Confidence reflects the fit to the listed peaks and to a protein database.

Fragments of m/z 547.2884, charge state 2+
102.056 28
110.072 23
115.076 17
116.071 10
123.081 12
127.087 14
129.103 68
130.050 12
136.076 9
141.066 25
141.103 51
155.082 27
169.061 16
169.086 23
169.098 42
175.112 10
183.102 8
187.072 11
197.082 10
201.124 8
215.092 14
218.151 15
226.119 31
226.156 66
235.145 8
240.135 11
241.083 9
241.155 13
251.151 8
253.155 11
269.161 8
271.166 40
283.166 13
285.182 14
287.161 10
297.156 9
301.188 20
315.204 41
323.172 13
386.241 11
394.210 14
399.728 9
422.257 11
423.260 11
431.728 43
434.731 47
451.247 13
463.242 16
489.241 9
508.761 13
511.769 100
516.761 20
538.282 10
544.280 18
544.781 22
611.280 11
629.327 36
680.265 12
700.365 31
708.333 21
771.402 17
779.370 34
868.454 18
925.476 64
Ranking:
#1 APGPAAGGEAPKA	99%
Mods: none | Calculated mass: 1092.5564 Da | Matched intensity: 58% | Backbone bonds with an ion: 9 of 12 | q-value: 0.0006 | From protein: Brain acid soluble protein 1 (Basp1, Q91XV3) | Taxon: Mus musculus | Observed mass: 1092.562 Da
Identified fragments: 218.151 y(2) +KA, 315.204 y(3) +P, 386.241 y(4) +A, 629.327 y(7) +GGE, 700.365 y(8) +A, 771.402 y(9) +A, 868.454 y(10) +P, 434.731 y(10)++, 925.476 y(11) +G, 463.242 y(11)++, 511.769 y(12)++ +P, 169.098 b(2) +AP, 226.119 b(3) +G, 323.172 b(4) +P, 394.210 b(5) +A, 708.333 b(9), 779.370 b(10) +A, 201.124 y(2)-NH3, 141.103 a(2), 538.282 precursor-H2O++, 127.087 int(PG-CO), 155.082 int(PG), 169.061 int(GE-H2O), 187.072 int(GE), 226.156 int(PK), 240.135 int(PAA), 297.156 int(GPAA), 102.056 imm E

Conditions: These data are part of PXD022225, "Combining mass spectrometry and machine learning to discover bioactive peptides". Species of origin: Mus musculus. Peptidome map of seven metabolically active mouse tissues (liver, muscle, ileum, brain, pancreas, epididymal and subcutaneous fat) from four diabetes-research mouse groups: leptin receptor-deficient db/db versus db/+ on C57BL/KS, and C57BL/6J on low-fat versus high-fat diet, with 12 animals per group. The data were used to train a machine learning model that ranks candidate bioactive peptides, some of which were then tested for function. Sample conditions: material: brain; strain: C57BL/KS; genotype: Lepr db/+; health: lean control; time: age 15 weeks. No protease step here; the peptides were measured undigested. Precursor fragmentation: HCD.